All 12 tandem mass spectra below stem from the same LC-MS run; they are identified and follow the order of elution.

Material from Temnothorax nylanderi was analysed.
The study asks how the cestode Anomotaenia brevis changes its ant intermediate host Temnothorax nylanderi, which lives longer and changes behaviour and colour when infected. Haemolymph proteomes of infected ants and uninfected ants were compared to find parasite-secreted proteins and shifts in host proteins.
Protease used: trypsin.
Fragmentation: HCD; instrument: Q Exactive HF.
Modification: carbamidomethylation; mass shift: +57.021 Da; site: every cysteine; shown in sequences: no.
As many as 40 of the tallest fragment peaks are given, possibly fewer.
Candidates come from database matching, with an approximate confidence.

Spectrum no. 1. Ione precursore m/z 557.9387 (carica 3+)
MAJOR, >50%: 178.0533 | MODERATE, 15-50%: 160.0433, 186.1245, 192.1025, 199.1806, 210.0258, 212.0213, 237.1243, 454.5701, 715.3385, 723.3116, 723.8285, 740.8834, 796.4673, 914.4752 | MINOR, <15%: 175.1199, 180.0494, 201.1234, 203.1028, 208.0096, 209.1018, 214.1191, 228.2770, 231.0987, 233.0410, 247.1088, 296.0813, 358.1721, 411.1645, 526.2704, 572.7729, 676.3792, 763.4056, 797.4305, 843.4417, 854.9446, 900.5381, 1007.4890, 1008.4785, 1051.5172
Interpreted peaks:
m/z 676.3792: y5
m/z 763.4056: y6
m/z 1007.4890: y8
m/z 572.7729: y9++
m/z 723.3116: y12++
m/z 199.1806: a2
Suggested sequence: LIDEGHEDSPEFRK
Confidence in the match: 90%
Molecular formula: C72H110N20O26
Theoretical neutral mass: 1670.7900 Da

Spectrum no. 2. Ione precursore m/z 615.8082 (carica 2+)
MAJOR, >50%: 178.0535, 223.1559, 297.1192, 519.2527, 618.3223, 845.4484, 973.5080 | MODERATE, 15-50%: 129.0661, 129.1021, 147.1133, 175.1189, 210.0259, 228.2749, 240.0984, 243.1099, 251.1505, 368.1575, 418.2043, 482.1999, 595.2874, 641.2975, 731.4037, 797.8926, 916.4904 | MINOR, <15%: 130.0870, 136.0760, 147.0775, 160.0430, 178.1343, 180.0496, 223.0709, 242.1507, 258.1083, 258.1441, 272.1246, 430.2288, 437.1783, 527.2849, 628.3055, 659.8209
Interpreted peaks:
m/z 175.1189: y1
m/z 418.2043: y4
m/z 519.2527: y5
m/z 618.3223: y6
m/z 731.4037: y7
m/z 845.4484: y8
m/z 916.4904: y9
m/z 973.5080: y10
m/z 258.1083: b2
m/z 240.0984: b2-H2O
m/z 297.1192: b3-H2O
m/z 368.1575: b4-H2O
m/z 482.1999: b5-H2O
m/z 595.2874: b6-H2O
m/z 129.0661: GA internal
m/z 243.1099: GAN internal
m/z 258.1441: VTG internal
Suggested sequence: EQGANLVTGGER
Confidence in the match: 99%
Molecular formula: C49H83N17O20
Theoretical neutral mass: 1229.6000 Da
Source protein: Myb-binding protein 1A (DBV15_03216, A0A4S2L3Z6)
Position in protein: 1662-1673

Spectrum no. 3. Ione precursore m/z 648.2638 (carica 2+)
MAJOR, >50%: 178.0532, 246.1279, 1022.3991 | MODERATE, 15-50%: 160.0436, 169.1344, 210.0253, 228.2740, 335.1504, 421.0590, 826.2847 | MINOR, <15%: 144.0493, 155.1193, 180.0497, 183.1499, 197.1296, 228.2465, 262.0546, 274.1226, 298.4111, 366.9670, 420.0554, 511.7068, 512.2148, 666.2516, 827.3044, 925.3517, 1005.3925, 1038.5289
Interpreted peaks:
m/z 335.1504: y2
m/z 666.2516: y5
m/z 826.2847: y6
m/z 925.3517: y7
m/z 1022.3991: y8
m/z 511.7068: y8++
m/z 274.1226: b2
m/z 246.1279: a2
Suggested sequence: CIPVCSEDCR
Confidence in the match: 99%
Molecular formula: C49H82N16O19S3
Theoretical neutral mass: 1294.5104 Da

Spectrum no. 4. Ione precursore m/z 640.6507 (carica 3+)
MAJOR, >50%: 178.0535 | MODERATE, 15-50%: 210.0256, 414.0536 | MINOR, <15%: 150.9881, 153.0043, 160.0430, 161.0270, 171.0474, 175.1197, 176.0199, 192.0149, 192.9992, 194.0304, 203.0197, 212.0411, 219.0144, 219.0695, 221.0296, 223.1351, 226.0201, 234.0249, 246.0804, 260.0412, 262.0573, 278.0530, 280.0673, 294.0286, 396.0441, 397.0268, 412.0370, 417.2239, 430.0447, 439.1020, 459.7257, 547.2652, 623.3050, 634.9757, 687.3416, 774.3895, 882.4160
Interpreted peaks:
m/z 175.1197: y1
m/z 223.1351: y3++
m/z 459.7257: y7++
m/z 687.3416: y11++
m/z 882.4160: y14++
m/z 547.2652: b4
m/z 774.3895: b6
m/z 634.9757: precursor-NH3+++
Suggested sequence: RFQDINVENTEENRR
Confidence in the match: 90%
Molecular formula: C78H126N28O29
Theoretical neutral mass: 1918.9246 Da
Source protein: Structure-specific endonuclease subunit SLX1 homolog (DBV15_02247, A0A4S2KTV7)
Position in protein: 48-62

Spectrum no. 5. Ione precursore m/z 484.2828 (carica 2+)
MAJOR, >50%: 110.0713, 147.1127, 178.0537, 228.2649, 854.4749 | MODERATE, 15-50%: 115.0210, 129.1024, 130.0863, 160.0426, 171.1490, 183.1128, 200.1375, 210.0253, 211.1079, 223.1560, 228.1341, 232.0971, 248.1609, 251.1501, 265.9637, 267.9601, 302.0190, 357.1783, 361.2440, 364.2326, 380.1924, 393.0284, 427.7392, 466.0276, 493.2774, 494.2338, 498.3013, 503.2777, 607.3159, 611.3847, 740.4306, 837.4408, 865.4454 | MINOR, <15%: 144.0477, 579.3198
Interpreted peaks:
m/z 147.1127: y1
m/z 248.1609: y2
m/z 361.2440: y3
m/z 498.3013: y4
m/z 611.3847: y5
m/z 740.4306: y6
m/z 854.4749: y7
m/z 427.7392: y7++
m/z 228.1341: b2
m/z 357.1783: b3
m/z 607.3159: b5
m/z 129.1024: y1-H2O
m/z 130.0863: y1-NH3
m/z 837.4408: y7-NH3
m/z 211.1079: b2-NH3
m/z 200.1375: a2
m/z 223.1560: LH-CO internal
m/z 251.1501: LH internal
m/z 364.2326: LHL internal
m/z 380.1924: ELH internal
m/z 493.2774: ELHL internal
m/z 494.2338: NELH internal
m/z 110.0713: immonium H
Suggested sequence: LNELHLTK
Confidence in the match: 99%
Molecular formula: C43H74N12O13
Theoretical neutral mass: 966.5498 Da

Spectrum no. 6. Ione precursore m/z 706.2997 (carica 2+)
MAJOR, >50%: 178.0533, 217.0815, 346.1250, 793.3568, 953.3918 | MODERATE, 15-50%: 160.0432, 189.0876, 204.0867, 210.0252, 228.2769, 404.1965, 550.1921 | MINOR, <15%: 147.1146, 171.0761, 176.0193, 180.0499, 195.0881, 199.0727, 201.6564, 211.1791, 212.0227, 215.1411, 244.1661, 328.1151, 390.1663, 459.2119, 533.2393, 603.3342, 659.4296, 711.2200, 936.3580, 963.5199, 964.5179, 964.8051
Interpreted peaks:
m/z 147.1146: y1
m/z 244.1661: y2
m/z 404.1965: y3
m/z 533.2393: y4
m/z 793.3568: y6
m/z 953.3918: y7
m/z 217.0815: b2
m/z 346.1250: b3
m/z 459.2119: b4
m/z 936.3580: y7-NH3
m/z 199.0727: b2-H2O
m/z 328.1151: b3-H2O
m/z 189.0876: a2
m/z 390.1663: PYE internal
Suggested sequence: TDEICPYECPK
Confidence in the match: 99%
Molecular formula: C59H90N14O22S2
Theoretical neutral mass: 1410.5796 Da

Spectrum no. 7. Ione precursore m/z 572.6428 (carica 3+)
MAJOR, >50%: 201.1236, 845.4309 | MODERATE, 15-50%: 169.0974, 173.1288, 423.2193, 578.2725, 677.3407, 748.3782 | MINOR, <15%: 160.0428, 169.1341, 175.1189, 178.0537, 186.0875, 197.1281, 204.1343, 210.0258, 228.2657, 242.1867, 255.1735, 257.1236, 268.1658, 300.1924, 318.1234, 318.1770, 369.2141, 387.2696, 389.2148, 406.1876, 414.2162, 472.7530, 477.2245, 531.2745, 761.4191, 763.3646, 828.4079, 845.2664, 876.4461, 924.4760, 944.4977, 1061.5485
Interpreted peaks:
m/z 204.1343: y2
m/z 318.1770: y3
m/z 389.2148: y4
m/z 761.4191: y8
m/z 924.4760: y9
m/z 1061.5485: y10
m/z 531.2745: y10++
m/z 257.1236: b3
m/z 748.3782: b15-NH3++
Suggested sequence: AGQTVVVHYTGTLANGK
Confidence in the match: 90%
Molecular formula: C75H122N22O24
Theoretical neutral mass: 1714.9002 Da

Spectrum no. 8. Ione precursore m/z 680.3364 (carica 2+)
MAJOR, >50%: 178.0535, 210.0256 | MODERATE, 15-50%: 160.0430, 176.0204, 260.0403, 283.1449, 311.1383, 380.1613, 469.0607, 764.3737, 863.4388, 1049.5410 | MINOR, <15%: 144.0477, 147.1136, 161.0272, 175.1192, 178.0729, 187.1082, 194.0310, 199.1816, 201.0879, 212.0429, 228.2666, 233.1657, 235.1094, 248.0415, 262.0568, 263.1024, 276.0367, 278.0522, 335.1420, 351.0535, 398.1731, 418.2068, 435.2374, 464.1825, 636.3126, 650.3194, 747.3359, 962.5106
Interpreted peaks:
m/z 175.1192: y1
m/z 435.2374: y3
m/z 636.3126: y5
m/z 764.3737: y6
m/z 863.4388: y7
m/z 962.5106: y8
m/z 1049.5410: y9
m/z 311.1383: b2
m/z 398.1731: b3
m/z 418.2068: y3-NH3
m/z 380.1613: b3-H2O
m/z 283.1449: a2
Suggested sequence: YFSVVQSNPYR
Confidence in the match: 99%
Molecular formula: C63H90N16O18
Theoretical neutral mass: 1358.6619 Da

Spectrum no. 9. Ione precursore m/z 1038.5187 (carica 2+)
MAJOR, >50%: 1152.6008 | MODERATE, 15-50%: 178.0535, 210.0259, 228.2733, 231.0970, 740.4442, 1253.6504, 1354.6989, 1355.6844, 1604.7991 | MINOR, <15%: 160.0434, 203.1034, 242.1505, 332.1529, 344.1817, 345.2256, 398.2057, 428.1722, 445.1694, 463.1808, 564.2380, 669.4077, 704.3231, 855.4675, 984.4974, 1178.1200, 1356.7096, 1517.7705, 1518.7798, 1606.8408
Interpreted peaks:
m/z 345.2256: y3
m/z 669.4077: y7
m/z 740.4442: y8
m/z 855.4675: y9
m/z 984.4974: y10
m/z 1152.6008: y12
m/z 1253.6504: y13
m/z 1354.6989: y14
m/z 1517.7705: y15
m/z 1604.7991: y16
m/z 231.0970: b2
m/z 344.1817: b3
m/z 704.3231: b6-H2O
m/z 203.1034: a2
m/z 242.1505: IQ internal
m/z 1518.7798: y15 iso1
Suggested sequence: TEIQSYTTPAEDAPAGVVAR
Confidence in the match: 99%
Molecular formula: C89H142N24O33
Theoretical neutral mass: 2075.0171 Da

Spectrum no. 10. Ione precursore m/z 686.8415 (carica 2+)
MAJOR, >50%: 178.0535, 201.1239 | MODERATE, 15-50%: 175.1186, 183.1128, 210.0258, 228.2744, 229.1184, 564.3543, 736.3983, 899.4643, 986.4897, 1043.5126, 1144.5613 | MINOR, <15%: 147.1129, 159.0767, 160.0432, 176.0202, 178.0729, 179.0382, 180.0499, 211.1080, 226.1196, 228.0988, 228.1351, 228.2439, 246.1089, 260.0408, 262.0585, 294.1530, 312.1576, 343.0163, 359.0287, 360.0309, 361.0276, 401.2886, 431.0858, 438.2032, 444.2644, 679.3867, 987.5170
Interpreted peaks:
m/z 175.1186: y1
m/z 401.2886: y3
m/z 564.3543: y4
m/z 679.3867: y5
m/z 736.3983: y6
m/z 899.4643: y7
m/z 986.4897: y8
m/z 1043.5126: y9
m/z 1144.5613: y10
m/z 229.1184: b2
m/z 211.1080: b2-H2O
m/z 312.1576: b3-H2O
m/z 201.1239: a2
m/z 159.0767: TG internal
m/z 228.0988: TGS-H2O internal
m/z 246.1089: TGS internal
Suggested sequence: EVTGSYGDYLIR
Confidence in the match: 99%
Molecular formula: C61H93N15O21
Theoretical neutral mass: 1371.6670 Da
Source protein: chymotrypsin (DBV15_04933, A0A4S2KUD3)
Position in protein: 958-969

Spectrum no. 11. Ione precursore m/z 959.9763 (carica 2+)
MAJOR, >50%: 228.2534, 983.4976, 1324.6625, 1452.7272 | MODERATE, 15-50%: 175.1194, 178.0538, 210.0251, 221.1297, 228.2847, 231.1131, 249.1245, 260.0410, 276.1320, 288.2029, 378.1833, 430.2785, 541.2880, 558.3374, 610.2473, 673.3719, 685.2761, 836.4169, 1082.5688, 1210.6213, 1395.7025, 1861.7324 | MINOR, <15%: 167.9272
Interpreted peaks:
m/z 175.1194: y1
m/z 288.2029: y2
m/z 430.2785: y4
m/z 558.3374: y5
m/z 673.3719: y6
m/z 836.4169: y7
m/z 983.4976: y8
m/z 1082.5688: y9
m/z 1210.6213: y10
m/z 1324.6625: y11
m/z 1395.7025: y12
m/z 1452.7272: y13
m/z 249.1245: b2
m/z 231.1131: b2-H2O
m/z 378.1833: b3-H2O
m/z 221.1297: a2
Suggested sequence: FTFAGANQVFYDQAAIR
Confidence in the match: 99%
Molecular formula: C89H127N23O25
Theoretical neutral mass: 1917.9373 Da

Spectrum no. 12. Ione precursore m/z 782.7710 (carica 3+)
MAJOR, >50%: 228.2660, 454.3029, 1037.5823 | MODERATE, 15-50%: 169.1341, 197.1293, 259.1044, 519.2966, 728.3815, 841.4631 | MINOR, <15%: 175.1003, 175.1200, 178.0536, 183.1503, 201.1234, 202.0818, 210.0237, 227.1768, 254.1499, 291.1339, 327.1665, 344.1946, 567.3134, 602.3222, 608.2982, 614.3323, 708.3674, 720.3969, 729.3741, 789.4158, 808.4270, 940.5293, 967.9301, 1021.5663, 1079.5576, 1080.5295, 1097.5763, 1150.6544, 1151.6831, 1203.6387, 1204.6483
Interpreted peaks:
m/z 454.3029: y4
m/z 614.3323: y5
m/z 728.3815: y6
m/z 841.4631: y7
m/z 940.5293: y8
m/z 1037.5823: y9
m/z 519.2966: y9++
m/z 1150.6544: y10
m/z 202.0818: b2
m/z 259.1044: b3
m/z 1097.5763: b12
m/z 608.2982: b7-NH3
m/z 720.3969: b8-H2O
m/z 808.4270: b9-NH3
m/z 1079.5576: b12-H2O
m/z 1080.5295: b12-NH3
m/z 169.1341: PV-CO internal
m/z 197.1293: PV internal
m/z 201.1234: LS internal
m/z 254.1499: GPV internal
Suggested sequence: SNGLGPVLSGNTVLPVINCPPLK
Confidence in the match: 90%
Molecular formula: C104H176N28O31S
Theoretical neutral mass: 2345.2777 Da
Source protein: Multifunctional protein ADE2 (DBV15_04703, A0A4S2K867)
Position in protein: 334-356